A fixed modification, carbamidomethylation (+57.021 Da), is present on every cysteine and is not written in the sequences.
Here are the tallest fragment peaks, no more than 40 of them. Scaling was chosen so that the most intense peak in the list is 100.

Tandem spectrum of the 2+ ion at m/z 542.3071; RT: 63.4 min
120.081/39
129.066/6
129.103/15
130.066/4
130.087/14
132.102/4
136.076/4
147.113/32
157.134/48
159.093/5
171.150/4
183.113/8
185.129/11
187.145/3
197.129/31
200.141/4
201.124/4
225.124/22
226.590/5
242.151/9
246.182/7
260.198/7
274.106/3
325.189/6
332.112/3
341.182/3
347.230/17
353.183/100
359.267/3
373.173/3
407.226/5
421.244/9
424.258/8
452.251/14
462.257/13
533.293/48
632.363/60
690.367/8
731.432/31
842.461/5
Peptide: (-17.03)-QLQVVADSLK
Confidence in the match: 0.99
Modifications: cyclisation to pyroglutamate on the N-terminus
Formula: C48H82N12O16
Monoisotopic mass: 1082.5972 Da
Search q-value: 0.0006
Order not shown by the fragments: Q1-L2
Assigned peaks: 129.103 is y1-H2O, 130.087 is y1-NH3, 147.113 is y1, 183.113 is SL-H2O internal, 197.129 is a2, 201.124 is SL internal, 225.124 is b2, 242.151 is LQ internal, 260.198 is y2, 274.106 is ADS internal, 325.189 is a3, 347.230 is y3, 353.183 is b3, 373.173 is VADS internal, 421.244 is y8-H2O++, 424.258 is a4, 452.251 is b4, 462.257 is y4, 533.293 is y5, 632.363 is y6, 731.432 is y7, 842.461 is y8-NH3

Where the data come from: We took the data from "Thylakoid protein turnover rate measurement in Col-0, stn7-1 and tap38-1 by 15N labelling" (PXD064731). The analysed material came from Arabidopsis thaliana. Sample details: strain: Col-0; genotype: wild type; treatment: 15N metabolic labelling. Digestion was done with trypsin. Fragmentation was carried out by HCD, with Orbitrap Exploris 240 as the instrument.